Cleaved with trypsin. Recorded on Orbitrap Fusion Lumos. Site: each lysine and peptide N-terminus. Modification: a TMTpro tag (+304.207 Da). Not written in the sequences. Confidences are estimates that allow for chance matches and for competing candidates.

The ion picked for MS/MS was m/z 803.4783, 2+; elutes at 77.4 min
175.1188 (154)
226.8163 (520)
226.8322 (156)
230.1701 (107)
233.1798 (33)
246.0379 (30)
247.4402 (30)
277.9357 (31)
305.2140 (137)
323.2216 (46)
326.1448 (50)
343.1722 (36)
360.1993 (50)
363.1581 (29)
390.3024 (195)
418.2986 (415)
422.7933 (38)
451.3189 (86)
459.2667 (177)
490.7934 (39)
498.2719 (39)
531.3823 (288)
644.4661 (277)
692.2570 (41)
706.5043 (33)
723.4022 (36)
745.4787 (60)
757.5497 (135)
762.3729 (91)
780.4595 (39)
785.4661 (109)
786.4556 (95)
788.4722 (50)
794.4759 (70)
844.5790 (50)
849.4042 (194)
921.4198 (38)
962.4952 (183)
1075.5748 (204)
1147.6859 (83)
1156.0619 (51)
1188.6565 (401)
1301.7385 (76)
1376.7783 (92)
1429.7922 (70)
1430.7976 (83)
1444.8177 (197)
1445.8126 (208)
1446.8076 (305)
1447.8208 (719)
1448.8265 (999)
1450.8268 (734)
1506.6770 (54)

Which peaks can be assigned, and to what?
y1 = 175.12, whole tag = 305.21, y3-NH3 = 343.17, y3 = 360.20, a1 = 390.30, b1 = 418.30, y4 = 459.27, b2 = 531.38, b3 = 644.47, b4 = 757.55, y7 = 762.37, prec-H2O 2+ = 794.48, b5 = 844.58, y8 = 849.40, y9 = 962.50, y10 = 1075.57, b8 = 1147.69, y11 = 1188.66

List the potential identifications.
LLLISSSEVGQR
ID confidence: high, 99%
Close rivals: none found

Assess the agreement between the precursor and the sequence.
The computed m/z is 803.4784; the error is therefore -0.1 ppm.

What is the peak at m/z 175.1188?
mz=175.1188; ion=y1; description=the last residue (R), charge 1+

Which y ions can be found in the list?
y1, y3, y4, y7, y8, y9, y10 and y11.

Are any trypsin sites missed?
Missed sites: 0.